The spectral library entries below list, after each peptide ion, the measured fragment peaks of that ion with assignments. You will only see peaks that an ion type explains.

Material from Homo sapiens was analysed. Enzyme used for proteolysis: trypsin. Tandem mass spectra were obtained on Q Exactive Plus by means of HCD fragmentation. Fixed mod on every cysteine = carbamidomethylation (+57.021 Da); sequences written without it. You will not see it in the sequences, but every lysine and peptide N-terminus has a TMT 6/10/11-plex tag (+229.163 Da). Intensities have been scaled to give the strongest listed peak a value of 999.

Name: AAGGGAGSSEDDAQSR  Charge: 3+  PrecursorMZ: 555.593
145.061 : 31 (int(GS))
147.076 : 27 (int(SS-CO))
157.060 : 55 (int(SS-H2O))
158.092 : 68 (y1-NH3)
175.071 : 25 (int(SS))
175.119 : 282 (y1)
186.087 : 50 (int(AGG))
189.087 : 96 (int(SE-CO))
199.071 : 70 (int(SE-H2O))
200.102 : 33 (int(AQ))
217.081 : 67 (int(SE))
230.170 : 78 (whole tag)
245.124 : 44 (y2-NH3)
262.150 : 143 (y2)
273.212 : 44 (a1)
301.206 : 80 (b1)
372.243 : 80 (b2)
373.182 : 38 (y3-NH3)
390.209 : 86 (y3)
429.265 : 85 (b3)
444.218 : 40 (y4-NH3)
461.246 : 469 (y4)
486.286 : 213 (b4)
515.313 : 116 (a5)
543.307 : 999 (b5)
576.272 : 283 (y5)
586.349 : 193 (a6)
614.344 : 310 (b6)
671.366 : 405 (b7)
673.287 : 23 (y6-H2O)
691.299 : 413 (y6)
730.403 : 67 (a8)
740.387 : 98 (b8-H2O)
758.397 : 94 (b8)
802.330 : 86 (y7-H2O)
820.341 : 204 (y7)
827.419 : 37 (b9-H2O)
845.429 : 28 (b9)
889.365 : 31 (y8-H2O)
907.373 : 214 (y8)
994.404 : 52 (y9)
1033.414 : 23 (y10-H2O)
1051.424 : 44 (y10)
Probability correct: 99%

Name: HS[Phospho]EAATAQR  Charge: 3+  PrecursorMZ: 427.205
145.098 : 125 (int(AT-CO))
155.082 : 66 (int(AT-H2O))
158.093 : 76 (y1-NH3)
173.093 : 118 (int(AT))
175.120 : 487 (y1)
184.119 : 238 (b1²⁺)
200.104 : 85 (int(AQ))
218.630 : 474 (b2-H3PO4²⁺)
230.171 : 369 (whole tag)
238.136 : 40 (y4²⁺)
267.618 : 85 (b2²⁺)
283.151 : 999 (b3-H3PO4²⁺)
286.152 : 214 (y2-NH3)
303.178 : 199 (y2)
318.670 : 554 (b4-H3PO4²⁺)
332.139 : 173 (b3²⁺)
339.235 : 112 (a1)
354.188 : 53 (b5-H3PO4²⁺)
357.188 : 68 (y3-NH3)
367.230 : 320 (b1)
374.215 : 457 (y3)
436.252 : 450 (b2-H3PO4)
457.253 : 51 (y4-H2O)
458.237 : 55 (y4-NH3)
475.264 : 852 (y4)
528.290 : 104 (y5-H2O)
546.301 : 594 (y5)
565.294 : 317 (b3-H3PO4)
599.327 : 71 (y6-H2O)
617.338 : 266 (y6)
636.332 : 280 (b4-H3PO4)
707.369 : 76 (b5-H3PO4)
728.370 : 44 (y7-H2O)
Probability correct: 99%

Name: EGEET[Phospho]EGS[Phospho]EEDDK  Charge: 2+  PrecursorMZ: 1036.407
230.169 : 999 (whole tag)
331.216 : 127 (a1)
359.210 : 275 (b1)
376.274 : 883 (y1)
416.232 : 127 (b2)
491.301 : 589 (y2)
517.280 : 129 (a3)
545.275 : 349 (b3)
606.327 : 148 (y3)
646.322 : 123 (a4)
674.317 : 328 (b4)
717.359 : 50 (y4-H2O)
735.369 : 146 (y4)
757.354 : 632 (b5-H3PO4)
846.401 : 70 (y5-H2O)
864.412 : 143 (y5)
886.396 : 336 (b6-H3PO4)
933.433 : 137 (y6-H3PO4)
943.417 : 120 (b7-H3PO4)
987.412 : 399 (precursor-H3PO4²⁺)
990.453 : 377 (y7-H3PO4)
1119.496 : 228 (y8-H3PO4)
1598.553 : 45 (b12-H3PO4)
Probability correct: 99%

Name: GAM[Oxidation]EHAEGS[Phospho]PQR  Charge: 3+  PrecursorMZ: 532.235
158.092 : 127 (y1-NH3)
173.092 : 81 (int(AE-CO))
175.119 : 650 (y1)
201.086 : 52 (int(AE))
209.103 : 132 (int(HA))
226.118 : 98 (int(PQ))
230.170 : 111 (whole tag)
249.098 : 52 (int(EH-H2O))
267.108 : 57 (int(EH))
286.150 : 50 (y2-NH3)
287.191 : 62 (b1)
358.227 : 248 (b2)
383.203 : 98 (y3-NH3)
386.185 : 330 (b5²⁺)
400.229 : 622 (y3)
421.704 : 127 (b6²⁺)
432.208 : 91 (y8-H3PO4²⁺)
441.265 : 337 (b3-CH4SO)
469.250 : 82 (y4-H3PO4)
486.225 : 50 (b7²⁺)
505.263 : 181 (b3)
526.272 : 449 (y5-H3PO4)
549.247 : 73 (b9-H3PO4²⁺)
570.306 : 999 (b4-CH4SO)
606.310 : 91 (a4)
634.305 : 384 (b4)
655.314 : 448 (y6-H3PO4)
726.351 : 820 (y7-H3PO4)
863.409 : 85 (y8-H3PO4)
Probability correct: 99%

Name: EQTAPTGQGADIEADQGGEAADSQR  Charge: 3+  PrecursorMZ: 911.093
175.118 : 150 (y1)
186.087 : 49 (int(GQ))
187.071 : 48 (int(AD))
199.107 : 47 (int(PT))
201.123 : 83 (int(DI-CO))
229.118 : 31 (int(DI))
230.170 : 104 (whole tag)
243.133 : 44 (int(IE))
244.092 : 83 (int(DQ))
303.176 : 35 (y2)
359.211 : 59 (b1)
372.150 : 36 (int(QGAD))
384.186 : 102 (int(PTGQ))
390.208 : 413 (y3)
441.207 : 36 (int(PTGQG))
487.270 : 101 (b2)
505.235 : 122 (y4)
512.245 : 32 (int(PTGQGA))
560.322 : 50 (a3)
570.307 : 36 (b3-H2O)
576.272 : 103 (y5)
588.317 : 250 (b3)
631.359 : 128 (a4)
641.343 : 87 (b4-H2O)
647.309 : 214 (y6)
659.354 : 999 (b4)
756.406 : 36 (b5)
776.350 : 41 (y7)
829.459 : 40 (a6)
833.372 : 140 (y8)
857.454 : 187 (b6)
890.393 : 371 (y9)
914.475 : 107 (b7)
1000.440 : 41 (y10-H2O)
1001.423 : 126 (y10-NH3)
1014.537 : 32 (a8)
1018.451 : 182 (y10)
1042.533 : 167 (b8)
1099.555 : 70 (b9)
1133.477 : 182 (y11)
1170.592 : 62 (b10)
1204.514 : 196 (y12)
1285.617 : 237 (b11)
1315.547 : 54 (y13-H2O)
1333.557 : 151 (y13)
1446.640 : 46 (y14)
1561.668 : 37 (y15)
Probability correct: 99%